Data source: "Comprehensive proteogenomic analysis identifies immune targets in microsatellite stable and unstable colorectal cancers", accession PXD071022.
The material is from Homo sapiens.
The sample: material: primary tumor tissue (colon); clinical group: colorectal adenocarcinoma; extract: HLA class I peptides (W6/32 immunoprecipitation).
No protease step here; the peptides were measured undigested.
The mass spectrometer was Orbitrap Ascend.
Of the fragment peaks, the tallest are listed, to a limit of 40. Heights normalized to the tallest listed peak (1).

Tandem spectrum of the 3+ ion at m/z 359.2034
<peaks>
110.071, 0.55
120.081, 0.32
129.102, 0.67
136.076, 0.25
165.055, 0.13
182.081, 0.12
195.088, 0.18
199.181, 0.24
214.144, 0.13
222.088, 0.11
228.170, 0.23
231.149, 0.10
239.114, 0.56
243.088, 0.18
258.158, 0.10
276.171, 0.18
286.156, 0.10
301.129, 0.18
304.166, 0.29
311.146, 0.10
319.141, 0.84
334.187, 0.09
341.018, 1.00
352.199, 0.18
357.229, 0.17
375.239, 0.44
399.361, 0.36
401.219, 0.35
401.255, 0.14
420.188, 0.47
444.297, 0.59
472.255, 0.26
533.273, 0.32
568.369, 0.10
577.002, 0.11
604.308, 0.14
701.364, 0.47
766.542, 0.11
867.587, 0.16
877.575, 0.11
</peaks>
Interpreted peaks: 182.081 is y1+ +Y, 319.141 is y2+ +H, 420.188 is y3+ +T, 533.273 is y4+ +L, 604.308 is y5+ +A, 701.364 is y6+ +P, 228.170 is b2+ +VK, 375.239 is b3+ +F, 301.129 is y2-H2O+, 357.229 is b3-H2O+, 334.187 is LTH-H2O internal, 352.199 is LTH internal, 110.071 is imm(H), 120.081 is imm(F), 136.076 is imm(Y)
Possible identities: {"VKFPALTHY": 0.99}
Formula: C53H78N12O12
Mass error: +2.0 ppm
Share of listed intensity explained: 43%
Bonds covered: 7 of 8
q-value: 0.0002
Protein match: Mineralization regulator ANKH (ANKH, Q9HCJ1)
Residues: 2-10
Neutral mass: 1074.588 Da
Residues whose order the peaks leave open: V1-K2